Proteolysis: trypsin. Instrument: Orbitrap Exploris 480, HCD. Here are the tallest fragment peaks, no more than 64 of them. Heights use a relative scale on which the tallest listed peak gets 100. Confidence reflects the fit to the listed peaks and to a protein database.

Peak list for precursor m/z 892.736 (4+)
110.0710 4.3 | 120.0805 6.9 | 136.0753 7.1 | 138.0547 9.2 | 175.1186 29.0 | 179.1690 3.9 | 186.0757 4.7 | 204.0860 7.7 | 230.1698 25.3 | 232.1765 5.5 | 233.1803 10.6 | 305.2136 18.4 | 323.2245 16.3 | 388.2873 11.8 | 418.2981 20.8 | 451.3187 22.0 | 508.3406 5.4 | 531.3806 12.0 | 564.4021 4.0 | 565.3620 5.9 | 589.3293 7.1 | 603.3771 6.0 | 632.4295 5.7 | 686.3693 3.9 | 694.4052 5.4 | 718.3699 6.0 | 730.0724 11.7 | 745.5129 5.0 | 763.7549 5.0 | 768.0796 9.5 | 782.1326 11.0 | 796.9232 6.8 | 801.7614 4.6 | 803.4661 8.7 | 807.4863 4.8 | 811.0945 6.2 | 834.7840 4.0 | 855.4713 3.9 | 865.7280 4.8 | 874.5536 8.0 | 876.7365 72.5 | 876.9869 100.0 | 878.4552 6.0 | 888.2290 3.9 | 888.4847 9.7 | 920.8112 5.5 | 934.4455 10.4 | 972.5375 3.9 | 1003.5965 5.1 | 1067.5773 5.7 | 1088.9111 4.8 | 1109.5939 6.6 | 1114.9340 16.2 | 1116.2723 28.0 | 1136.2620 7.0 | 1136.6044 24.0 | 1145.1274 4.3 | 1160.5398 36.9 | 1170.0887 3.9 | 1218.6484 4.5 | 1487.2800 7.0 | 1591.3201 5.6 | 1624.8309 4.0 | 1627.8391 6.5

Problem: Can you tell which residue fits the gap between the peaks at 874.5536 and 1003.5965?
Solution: The gap is 129.0429, which matches glutamate (E), residue mass 129.0426.

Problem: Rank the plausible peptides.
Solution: (tmtpro)-LITLEEEM(ox)TK(tmtpro)YK(tmtpro)PESEELTAER
Posterior probability: 99%
Competing matches: none

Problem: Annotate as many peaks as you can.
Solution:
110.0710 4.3 unknown | 120.0805 6.9 unknown | 136.0753 7.1 Y immonium | 138.0547 9.2 unknown | 175.1186 29.0 y1 | 179.1690 3.9 unknown | 186.0757 4.7 unknown | 204.0860 7.7 unknown | 230.1698 25.3 unknown | 232.1765 5.5 unknown | 233.1803 10.6 unknown | 305.2136 18.4 tag ion | 323.2245 16.3 unknown | 388.2873 11.8 unknown | 418.2981 20.8 b1 | 451.3187 22.0 unknown | 508.3406 5.4 unknown | 531.3806 12.0 b2 | 564.4021 4.0 unknown | 565.3620 5.9 unknown | 589.3293 7.1 y5 | 603.3771 6.0 unknown | 632.4295 5.7 b3 | 686.3693 3.9 unknown | 694.4052 5.4 unknown | 718.3699 6.0 y6 | 730.0724 11.7 y13+++ | 745.5129 5.0 b4 | 763.7549 5.0 y14+++ | 768.0796 9.5 unknown | 782.1326 11.0 unknown | 796.9232 6.8 y11++ | 801.7614 4.6 unknown | 803.4661 8.7 b12+++ | 807.4863 4.8 unknown | 811.0945 6.2 unknown | 834.7840 4.0 unknown | 855.4713 3.9 unknown | 865.7280 4.8 unknown | 874.5536 8.0 b5 | 876.7365 72.5 p-CH4SO++++ | 876.9869 100.0 p-CH4SO++++ 13C | 878.4552 6.0 y12++ | 888.2290 3.9 p-H2O++++ | 888.4847 9.7 p-NH3++++ | 920.8112 5.5 unknown | 934.4455 10.4 y8 | 972.5375 3.9 unknown | 1003.5965 5.1 b6 | 1067.5773 5.7 unknown | 1088.9111 4.8 unknown | 1109.5939 6.6 unknown | 1114.9340 16.2 unknown | 1116.2723 28.0 unknown | 1136.2620 7.0 unknown | 1136.6044 24.0 unknown | 1145.1274 4.3 y14++ | 1160.5398 36.9 y10 | 1170.0887 3.9 unknown | 1218.6484 4.5 y15++ | 1487.2800 7.0 unknown | 1591.3201 5.6 unknown | 1624.8309 4.0 unknown | 1627.8391 6.5 unknown

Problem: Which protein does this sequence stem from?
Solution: Protein disulfide-isomerase (P4HB, P07237), residues 317 to 338.

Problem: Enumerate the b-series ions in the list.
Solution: b1, b2, b3, b4, b5, b6 and b12.

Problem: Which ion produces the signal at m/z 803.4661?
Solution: The signal at m/z 803.4661 corresponds to b12+++, namely the first 12 residues (LITLEEEMTKYK), charge 3+.

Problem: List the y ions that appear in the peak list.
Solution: y1, y5, y6, y8, y10, y11, y12, y13, y14 and y15.